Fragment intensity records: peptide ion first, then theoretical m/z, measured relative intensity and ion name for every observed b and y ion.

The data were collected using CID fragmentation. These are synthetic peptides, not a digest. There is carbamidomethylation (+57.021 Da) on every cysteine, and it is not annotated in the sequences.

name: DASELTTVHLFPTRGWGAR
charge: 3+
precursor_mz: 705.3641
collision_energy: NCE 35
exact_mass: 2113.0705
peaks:
799.931=100 (y14(2+))
856.473=57 (y15(2+))
649.349=39 (y11(2+))
964.510=38 (y17(2+))
749.407=37 (y13(2+))
920.995=31 (y16(2+))
524.278=20 (y9(2+))
450.744=11 (y8(2+))
698.883=10 (y12(2+))
516.230=6 (b5)
580.820=6 (y10(2+))
403.146=4 (b4)
617.278=4 (b6)
1067.537=4 (b10)
534.272=3 (b10(2+))
1214.605=3 (b11)
274.103=2 (b3)
954.453=2 (b9)
970.487=1 (b18(2+))

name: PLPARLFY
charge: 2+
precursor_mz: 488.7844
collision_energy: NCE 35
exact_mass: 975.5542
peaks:
766.425=100 (y6)
383.716=40 (y6(2+))
211.144=27 (b2)
398.247=7 (b7(2+))
795.488=3 (b7)
182.081=2 (y1)
440.258=2 (y7(2+))
669.372=1 (y5)

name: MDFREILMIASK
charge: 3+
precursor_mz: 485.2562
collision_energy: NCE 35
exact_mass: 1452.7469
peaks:
662.391=100 (y6)
549.307=26 (y5)
604.347=21 (y10(2+))
418.266=14 (y4)
396.689=11 (b6(2+))
453.231=10 (b7(2+))
792.371=8 (b6)
550.244=7 (b4)
305.182=6 (y3)
905.455=5 (b7)
247.075=4 (b2)
275.626=4 (b4(2+))
331.699=4 (y6(2+))
518.751=4 (b8(2+))
388.241=2 (y7(2+))
575.293=2 (b9(2+))
610.812=2 (b10(2+))
679.287=2 (b5)
775.475=2 (y7)
234.145=1 (y2)
530.813=1 (y9(2+))
1036.495=1 (b8)

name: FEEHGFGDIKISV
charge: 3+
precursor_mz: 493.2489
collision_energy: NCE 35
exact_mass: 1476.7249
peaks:
680.830=100 (b12(2+))
665.836=96 (y12(2+))
601.314=88 (y11(2+))
460.183=73 (b8(2+))
731.430=51 (y7)
446.297=44 (y4)
559.381=42 (y5)
277.118=30 (b2)
674.408=23 (y6)
637.314=22 (b11(2+))
205.118=19 (y2)
543.220=17 (b4)
919.358=13 (b8)
374.158=12 (b6(2+))
439.753=11 (y8(2+))
536.793=11 (y10(2+))
1032.442=11 (b9)
747.310=10 (b6)
406.161=9 (b3)
468.263=9 (y9(2+))
600.241=9 (b5)
804.331=9 (b7)
935.520=9 (y9)
337.708=8 (y6(2+))
402.669=8 (b7(2+))
580.772=8 (b10(2+))
516.725=6 (b9(2+))
272.114=5 (b4(2+))
280.194=5 (y5(2+))
300.624=5 (b5(2+))
318.202=4 (y3)
366.219=3 (y7(2+))
878.498=3 (y8)
1160.537=1 (b10)

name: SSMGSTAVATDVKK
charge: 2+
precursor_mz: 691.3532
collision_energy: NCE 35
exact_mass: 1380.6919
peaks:
604.321=100 (y12(2+))
661.388=88 (y6)
760.456=63 (y7)
831.493=52 (y8)
1076.595=46 (y11)
932.541=44 (y9)
590.351=33 (y5)
538.801=29 (y11(2+))
1019.573=25 (y10)
374.276=23 (y3)
489.303=17 (y4)
1008.430=15 (b11)
647.837=10 (y13(2+))
275.208=7 (y2)
1107.499=7 (b12)
1207.635=7 (y12)
363.133=6 (b4)
510.290=6 (y10(2+))
721.319=6 (b8)
618.300=5 (b13(2+))
622.250=5 (b7)
792.356=5 (b9)
1235.594=5 (b13)
551.213=4 (b6)
416.250=3 (y8(2+))
466.774=3 (y9(2+))
893.403=3 (b10)
306.112=2 (b3)
450.165=2 (b5)

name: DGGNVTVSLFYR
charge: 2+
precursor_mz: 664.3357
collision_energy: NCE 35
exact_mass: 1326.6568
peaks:
885.483=100 (y7)
685.367=72 (y5)
338.182=59 (y2)
990.489=51 (b10)
443.188=41 (b5)
485.251=32 (y3)
784.435=29 (y6)
643.305=23 (b7)
598.335=19 (y4)
984.551=19 (y8)
1153.552=18 (b11)
544.236=15 (b6)
578.311=11 (y10(2+))
843.421=11 (b9)
606.822=10 (y11(2+))
344.120=8 (b4)
730.337=8 (b8)
549.801=7 (y9(2+))
1098.594=2 (y9)

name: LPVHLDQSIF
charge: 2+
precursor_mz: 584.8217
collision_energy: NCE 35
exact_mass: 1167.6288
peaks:
502.282=100 (b9(2+))
494.261=61 (y4)
1003.557=60 (b9)
890.473=58 (b8)
445.740=34 (b8(2+))
479.753=30 (y8(2+))
803.441=15 (b7)
560.355=11 (b5)
528.280=7 (y9(2+))
279.170=6 (y2)
447.271=6 (b4)
675.382=6 (b6)
859.431=5 (y7)
166.086=3 (y1)
402.224=3 (b7(2+))
366.202=2 (y3)
609.288=2 (y5)
722.372=2 (y6)
310.213=1 (b3)
958.499=1 (y8)

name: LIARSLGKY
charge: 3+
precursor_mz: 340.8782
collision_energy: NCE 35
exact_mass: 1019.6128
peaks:
397.730=100 (y7(2+))
454.314=21 (b4)
227.175=11 (b2)
367.198=1 (y3)

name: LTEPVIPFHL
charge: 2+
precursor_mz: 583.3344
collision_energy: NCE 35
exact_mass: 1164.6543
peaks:
513.282=100 (y4)
822.487=89 (y7)
653.387=34 (b6)
476.269=27 (y8(2+))
411.747=17 (y7(2+))
344.182=15 (b3)
951.530=11 (y8)
626.366=10 (y5)
526.792=9 (y9(2+))
725.434=9 (y6)
540.303=7 (b5)
441.234=6 (b4)
517.787=6 (b9(2+))
215.139=5 (b2)
416.229=3 (y3)
269.161=2 (y2)
897.508=2 (b8)

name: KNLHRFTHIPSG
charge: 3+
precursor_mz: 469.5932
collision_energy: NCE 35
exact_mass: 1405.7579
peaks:
574.328=100 (b9(2+))
260.124=40 (y3)
457.746=19 (y8(2+))
517.786=16 (b8(2+))
639.839=15 (y11(2+))
622.854=11 (b10(2+))
373.208=4 (y4)
163.071=3 (y2)
510.267=3 (y5)
666.370=3 (b11(2+))
449.256=2 (b7(2+))
582.817=2 (y10(2+))
526.275=1 (y9(2+))

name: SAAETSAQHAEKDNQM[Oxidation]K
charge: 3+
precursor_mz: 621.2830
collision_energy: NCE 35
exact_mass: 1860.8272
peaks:
852.386=100 (y15(2+))
752.346=82 (y13(2+))
816.868=50 (y14(2+))
701.823=17 (y12(2+))
658.307=12 (y11(2+))
230.114=5 (b3)
663.800=5 (b13(2+))
359.156=4 (b4)
536.250=4 (y4)
547.236=4 (b6)
720.821=4 (b14(2+))
784.850=4 (b15(2+))
490.229=3 (y8(2+))
442.199=2 (b9(2+))
460.204=2 (b5)
558.759=2 (y9(2+))
858.368=2 (b16(2+))
887.905=2 (y16(2+))
390.189=1 (y6(2+))
651.277=1 (y5)
779.372=1 (y6)

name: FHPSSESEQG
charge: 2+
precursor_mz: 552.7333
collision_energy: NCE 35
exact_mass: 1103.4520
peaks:
515.217=100 (b9(2+))
469.219=29 (b4)
901.369=29 (b8)
285.135=14 (b2)
451.188=14 (b8(2+))
685.294=14 (b6)
820.332=14 (y8)
772.326=7 (b7)
204.098=4 (y2)
420.173=4 (y4)

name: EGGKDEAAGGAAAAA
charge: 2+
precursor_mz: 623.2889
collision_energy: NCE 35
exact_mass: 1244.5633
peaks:
543.247=100 (b13(2+))
578.765=70 (b14(2+))
507.728=27 (b12(2+))
758.332=19 (b8)
559.283=16 (y8)
488.246=14 (y7)
687.294=11 (b7)
1014.449=10 (b12)
943.412=9 (b11)
1085.486=8 (b13)
759.363=7 (y10)
472.209=6 (b11(2+))
815.353=5 (b9)
487.215=4 (b5)
530.257=4 (y13(2+))
558.768=4 (y14(2+))
874.390=3 (y11)
232.129=2 (y3)
303.166=2 (y4)
372.188=2 (b4)
431.225=2 (y6)
616.257=2 (b6)
872.374=2 (b10)
244.093=1 (b3)
374.203=1 (y5)
379.669=1 (b8(2+))
436.691=1 (b10(2+))
630.321=1 (y9)

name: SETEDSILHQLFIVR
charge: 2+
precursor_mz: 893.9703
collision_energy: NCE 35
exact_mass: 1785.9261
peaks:
912.541=100 (y7)
1025.625=72 (y8)
775.482=50 (y6)
785.933=39 (y13(2+))
647.424=24 (y5)
1225.742=23 (y10)
613.374=20 (y10(2+))
1012.458=20 (b9)
534.340=19 (y4)
1140.517=18 (b10)
1253.601=18 (b11)
1138.709=16 (y9)
1612.822=13 (b14)
670.888=12 (y11(2+))
1400.669=12 (b12)
875.399=11 (b8)
1340.769=10 (y11)
1513.753=10 (b13)
387.271=9 (y3)
735.409=7 (y12(2+))
562.199=6 (b5)
762.315=6 (b7)
649.231=4 (b6)
757.380=4 (b13(2+))
456.774=3 (y7(2+))
1570.859=3 (y13)
274.187=2 (y2)
513.316=2 (y8(2+))
850.454=2 (y14(2+))
1469.811=2 (y12)
447.172=1 (b4)